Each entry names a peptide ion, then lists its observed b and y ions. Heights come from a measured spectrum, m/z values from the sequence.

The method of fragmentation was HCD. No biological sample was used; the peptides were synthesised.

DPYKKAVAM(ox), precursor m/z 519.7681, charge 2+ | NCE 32
166.053=640 [y1], 213.087=133 [b2], 237.090=311 [y2], 336.159=27 [y3], 376.150=53 [b3], 401.727=14 [b7++], 407.196=15 [y4], 413.728=101 [y7++], 437.245=32 [b8++], 462.255=999 [y8++],
504.245=35 [b4], 535.291=143 [y5], 632.340=29 [b5], 663.386=278 [y6], 703.377=74 [b6], 802.446=101 [b7], 826.449=197 [y7], 873.483=96 [b8]

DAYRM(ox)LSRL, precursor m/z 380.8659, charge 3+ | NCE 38
132.102=224 [y1], 187.071=178 [b2], 288.203=179 [y2], 375.235=999 [y3], 396.231=79 [y6++], 477.763=90 [y7++], 488.319=370 [y4], 506.236=79 [b4]

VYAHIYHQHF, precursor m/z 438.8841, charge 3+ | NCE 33
166.086=584 [y1], 263.139=103 [b2], 303.145=999 [y2], 431.204=155 [y3], 491.238=699 [y7++], 526.757=260 [y8++], 568.263=377 [y4], 608.288=279 [y9++], 731.326=748 [y5], 844.410=633 [y6]

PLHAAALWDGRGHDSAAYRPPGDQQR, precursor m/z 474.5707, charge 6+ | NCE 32
174.605=50 [b3++], 175.119=226 [y1], 210.124=92 [b4++], 211.144=71 [b2], 245.642=152 [b5++], 281.161=73 [b6++], 303.178=75 [y2], 348.203=322 [b3], 350.672=20 [y6++], 399.199=89 [y7++],
419.240=158 [b4], 430.742=22 [b8++], 431.236=300 [y3], 461.574=72 [b13+++], 477.249=102 [y8++], 488.256=60 [b9++], 490.277=163 [b5], 499.916=79 [b14+++], 528.927=46 [b15+++], 546.263=26 [y4],
552.606=38 [b16+++], 558.781=428 [y9++], 561.314=305 [b6], 576.285=28 [b17+++], 594.299=999 [y10++], 603.284=46 [y5], 623.302=205 [y17+++], 629.818=535 [y11++], 661.644=331 [y18+++], 673.334=315 [y12++],
674.398=109 [b7], 700.337=56 [y6], 723.670=339 [y19+++], 730.847=76 [y13++], 761.365=77 [y20+++], 797.390=175 [y7], 799.377=32 [y14++], 828.406=45 [b16++]

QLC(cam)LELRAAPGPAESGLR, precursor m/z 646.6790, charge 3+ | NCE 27
175.119=43 [y1], 242.150=172 [b2], 288.203=5 [y2], 345.224=18 [y3], 365.198=287 [y7++], 393.709=24 [y8++], 402.181=60 [b3], 432.257=100 [y4], 442.235=921 [y9++], 457.250=13 [b7++],
477.754=34 [y10++], 492.768=59 [b8++], 515.265=6 [b4], 528.287=98 [b9++], 561.299=77 [y5], 576.813=11 [b10++], 591.323=99 [y12++], 605.324=13 [b11++], 632.336=79 [y6], 644.307=17 [b5],
647.865=399 [y13++], 689.369=5 [b13++], 712.386=408 [y14++], 729.389=191 [y7], 757.391=6 [b6], 768.928=429 [y15++], 786.410=211 [y8], 797.406=4 [b15++], 848.944=999 [y16++], 882.459=6 [b17++],
883.463=652 [y9], 905.486=104 [y17++], 954.500=22 [y10], 984.530=8 [b8], 1025.537=23 [y11], 1055.567=95 [b9], 1209.641=10 [b11]